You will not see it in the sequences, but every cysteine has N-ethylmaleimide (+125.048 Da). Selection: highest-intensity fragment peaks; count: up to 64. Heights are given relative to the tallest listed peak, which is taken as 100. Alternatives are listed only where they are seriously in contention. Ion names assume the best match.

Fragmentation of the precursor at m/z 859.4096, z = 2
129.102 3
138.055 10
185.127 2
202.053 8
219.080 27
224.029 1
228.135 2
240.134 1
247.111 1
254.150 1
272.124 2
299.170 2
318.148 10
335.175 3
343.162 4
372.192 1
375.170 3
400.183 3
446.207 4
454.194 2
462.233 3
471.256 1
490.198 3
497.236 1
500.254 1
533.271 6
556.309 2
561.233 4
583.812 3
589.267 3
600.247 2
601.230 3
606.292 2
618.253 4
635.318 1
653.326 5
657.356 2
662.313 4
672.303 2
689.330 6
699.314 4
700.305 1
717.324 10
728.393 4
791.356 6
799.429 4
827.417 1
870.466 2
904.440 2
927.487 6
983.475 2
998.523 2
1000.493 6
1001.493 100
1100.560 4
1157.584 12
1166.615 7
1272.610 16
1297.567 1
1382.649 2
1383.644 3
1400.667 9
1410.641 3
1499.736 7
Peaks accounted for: y1 at 185.127, y2 at 299.170, y3 at 462.233, y4 at 533.271, y5 at 662.313, y6 at 791.356, y7 at 904.440, y8 at 1001.493, y9 at 1100.560, y10 at 1157.584, y11 at 1272.610, y12 at 1400.667, y13 at 1499.736, b2 at 219.080, b3 at 318.148, b4 at 446.207, b5 at 561.233, b6 at 618.253, b7 at 717.324, y8-H2O at 983.475, y12-H2O at 1382.649, y12-NH3 at 1383.644, b3-CH4SO at 254.150, b5-CH4SO at 497.236, b6-H2O at 600.247, b6-NH3 at 601.230, b7-CH4SO at 653.326, b7-H2O at 699.314, a7 at 689.330, internal VQ at 228.135, internal M[+15.9949]V at 247.111, internal DGV at 272.124, internal VQD at 343.162, internal M[+15.9949]VQ at 375.170, internal VQDG at 400.183, internal M[+15.9949]VQD at 490.198
Proposed sequence: AM[+15.9949]VQDGVPIEEAYNR[+10.0083] [99%]
Modified residues: oxidation on M2 and a heavy SILAC label on R15 | Monoisotopic mass: 1716.8017 Da | Precursor mass error: +1.7 ppm | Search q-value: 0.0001 | Protein match: Malic enzyme (Men-b, E1JIZ4) | Location: 354-368 | Observed mass: 1716.805 Da | Order not fixed by the main ion series: A1-M2

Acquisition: The origin of the sample is Drosophila melanogaster. Sample details: strain: S2R+; material: cells; silac mix: Hakai knockdown (heavy) vs lacZ control knockdown (light), forward. The protease here was trypsin. Acquired on Q Exactive Plus with HCD.